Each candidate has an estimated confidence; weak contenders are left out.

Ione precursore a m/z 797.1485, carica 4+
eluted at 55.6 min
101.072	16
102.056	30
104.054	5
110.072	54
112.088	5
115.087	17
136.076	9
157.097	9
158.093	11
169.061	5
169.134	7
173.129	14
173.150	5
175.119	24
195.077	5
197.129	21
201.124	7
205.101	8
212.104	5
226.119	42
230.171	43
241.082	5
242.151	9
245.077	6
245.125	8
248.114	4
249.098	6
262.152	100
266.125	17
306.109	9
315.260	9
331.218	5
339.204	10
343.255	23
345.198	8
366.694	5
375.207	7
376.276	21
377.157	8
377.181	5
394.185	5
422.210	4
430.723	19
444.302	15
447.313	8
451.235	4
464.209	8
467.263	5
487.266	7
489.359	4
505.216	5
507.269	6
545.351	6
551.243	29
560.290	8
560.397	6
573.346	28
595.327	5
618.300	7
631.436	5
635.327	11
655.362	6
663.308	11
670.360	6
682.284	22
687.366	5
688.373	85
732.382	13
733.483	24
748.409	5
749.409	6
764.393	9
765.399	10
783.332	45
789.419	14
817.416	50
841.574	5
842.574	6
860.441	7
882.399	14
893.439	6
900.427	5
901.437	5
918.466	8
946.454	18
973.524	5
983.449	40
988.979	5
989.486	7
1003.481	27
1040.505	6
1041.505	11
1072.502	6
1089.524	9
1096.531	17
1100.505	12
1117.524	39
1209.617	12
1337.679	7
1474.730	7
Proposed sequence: (+229.16)-LTEDEEGNPQLQQHQLITVTMSSDSR, 99%
Molecular formula: C129[13C]4H218N37[15N]O50S
Theoretical neutral mass: 3184.5509 Da
Matched intensity: 72%
Bonds covered: 21 of 25
Source protein: Pyruvate dehydrogenase protein X component, mitochondrial (Pdhx, Q8BKZ9)
Organism: Mus musculus
Observed mass: 3184.565 Da
Order not shown by the fragments: P9-Q13
Explained peaks: 101.072 -> Q immonium, 102.056 -> E immonium, 104.054 -> M immonium, 110.072 -> H immonium, 112.088 -> R-NH3 immonium, 158.093 -> y1-NH3, 173.129 -> int. TV-CO, 175.119 -> y1, 201.124 -> int. TV, 212.104 -> int. NP, 226.119 -> int. PQ, 230.171 -> whole tag, 242.151 -> int. QL, 245.077 -> int. ED, 245.125 -> y2-NH3, 262.152 -> y2, 266.125 -> int. QH, 315.260 -> a1, 339.204 -> int. PQL, 343.255 -> b1, 377.181 -> y3, 394.185 -> int. QQH, 444.302 -> b2, 464.209 -> y4, 467.263 -> int. PQLQ, 507.269 -> int. LQQH, 545.351 -> a3, 551.243 -> y5, 573.346 -> b3, 670.360 -> b4-H2O, 682.284 -> y6, 688.373 -> b4, 732.382 -> int. PQLQQH, 783.332 -> y7, 789.419 -> a5, 817.416 -> b5, 882.399 -> y8, 918.466 -> a6, 946.454 -> b6, 983.449 -> y9, 988.979 -> b15²⁺, 989.486 -> b15²⁺ iso1, 1003.481 -> b7, 1089.524 -> a8, 1096.531 -> y10, 1100.505 -> b8-NH3, 1117.524 -> b8, 1209.617 -> y11, 1337.679 -> y12, 1474.730 -> y13

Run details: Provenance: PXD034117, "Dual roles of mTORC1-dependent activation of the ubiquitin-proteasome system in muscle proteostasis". The sample derives from Mus musculus. Recorded for this sample: material: skeletal muscle. Protease: trypsin. Tandem mass spectra were obtained on Q Exactive HF.